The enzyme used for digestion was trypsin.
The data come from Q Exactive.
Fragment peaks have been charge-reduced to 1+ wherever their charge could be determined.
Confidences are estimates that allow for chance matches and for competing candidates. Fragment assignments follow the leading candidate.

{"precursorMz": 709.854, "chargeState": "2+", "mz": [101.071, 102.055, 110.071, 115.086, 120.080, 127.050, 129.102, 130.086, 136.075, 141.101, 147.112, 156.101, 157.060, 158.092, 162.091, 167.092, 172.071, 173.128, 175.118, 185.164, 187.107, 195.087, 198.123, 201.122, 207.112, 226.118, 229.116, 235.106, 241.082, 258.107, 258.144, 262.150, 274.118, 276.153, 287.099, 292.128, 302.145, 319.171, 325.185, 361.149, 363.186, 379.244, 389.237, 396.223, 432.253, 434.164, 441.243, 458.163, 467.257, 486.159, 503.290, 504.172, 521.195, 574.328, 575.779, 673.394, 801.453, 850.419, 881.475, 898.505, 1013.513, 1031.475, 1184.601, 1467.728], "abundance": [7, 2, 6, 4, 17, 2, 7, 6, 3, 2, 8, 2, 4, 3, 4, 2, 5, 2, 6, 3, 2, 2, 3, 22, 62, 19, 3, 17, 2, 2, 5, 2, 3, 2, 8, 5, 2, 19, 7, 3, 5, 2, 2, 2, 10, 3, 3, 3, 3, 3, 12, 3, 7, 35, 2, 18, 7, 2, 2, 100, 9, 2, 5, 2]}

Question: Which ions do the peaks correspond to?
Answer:
y9: 898.505
a2: 207.112
y6: 574.328
y3: 319.171
internal-PQ: 226.118
y7: 673.394
b2: 235.106
immonium F: 120.080
y5: 503.290
y4: 432.253
internal-GND: 287.099
y8: 801.453
b5: 521.195
immonium Q: 101.071
internal-PQV: 325.185
y1: 175.118
b3: 292.128
y12: 1184.601
internal-IGS: 258.144
internal-GN: 172.071
internal-FGND: 434.164
y1-NH3: 158.092
b5-NH3: 504.172
internal-PQ-CO: 198.123
internal-PQVAA: 467.257
y9-NH3²⁺: 441.243
b3-H2O: 274.118
y3-NH3: 302.145
internal-PQVA: 396.223
y2: 262.150
y9-NH3: 881.475

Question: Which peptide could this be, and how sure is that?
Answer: SFGNDPQVAAIGSR, probability 99%

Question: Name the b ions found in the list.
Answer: b2, b3 and b5.

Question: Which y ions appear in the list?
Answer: y1, y2, y3, y4, y5, y6, y7, y8, y9 and y12.

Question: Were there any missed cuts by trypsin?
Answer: Zero missed sites.

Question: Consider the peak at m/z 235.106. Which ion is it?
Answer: m/z 235.106 is identified as b2, representing the first 2 residues (SF), charge 1+.